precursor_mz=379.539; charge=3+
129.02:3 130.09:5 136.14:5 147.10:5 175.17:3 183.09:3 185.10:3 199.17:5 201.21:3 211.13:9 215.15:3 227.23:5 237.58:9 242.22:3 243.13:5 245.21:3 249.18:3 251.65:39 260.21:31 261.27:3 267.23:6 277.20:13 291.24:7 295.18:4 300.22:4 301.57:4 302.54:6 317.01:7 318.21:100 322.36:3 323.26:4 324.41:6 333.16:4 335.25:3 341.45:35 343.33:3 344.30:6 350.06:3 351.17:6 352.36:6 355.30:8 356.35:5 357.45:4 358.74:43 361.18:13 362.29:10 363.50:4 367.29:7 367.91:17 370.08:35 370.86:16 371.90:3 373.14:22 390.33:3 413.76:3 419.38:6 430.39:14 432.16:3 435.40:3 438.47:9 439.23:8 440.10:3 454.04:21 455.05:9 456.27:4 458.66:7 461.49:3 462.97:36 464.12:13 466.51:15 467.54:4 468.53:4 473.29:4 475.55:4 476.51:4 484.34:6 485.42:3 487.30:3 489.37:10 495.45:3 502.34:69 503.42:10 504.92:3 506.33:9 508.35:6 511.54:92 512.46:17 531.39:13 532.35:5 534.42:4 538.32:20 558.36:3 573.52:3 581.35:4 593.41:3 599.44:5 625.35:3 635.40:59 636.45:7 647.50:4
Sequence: KMLEPYDLK
Reliability: almost certain
Other contenders: none
Monoisotopic mass: 1135.5947 Da | Matched intensity: 33% | Cleavages seen: 2 of 8 | Observed mass: 1135.595 Da
Interpreted peaks: y5^2 318.21; b4 502.34; y5 635.40; b4^2 251.65; y2 or b2 260.21; y4 538.32; b7-H2O^2 or y7-H2O^2 430.39; b4 iso1 503.42; b3-H2O 355.30; y5 iso1 636.45; b5 599.44; imm Y 136.14

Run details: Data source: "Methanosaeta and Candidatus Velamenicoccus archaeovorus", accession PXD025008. Sample details: run type: fraction series; organism: Methanosaeta and Candidatus Velamenicoccus archaeovorus (enrichment culture); material: cells; medium: methanogenic medium with limonene as carbon source; fraction: gel slice 10. Protease: trypsin. The peptide ions were fragmented by CID; the mass spectrometer was LTQ Orbitrap Velos. Low-resolution MS/MS; allow 0.5 m/z on fragment masses.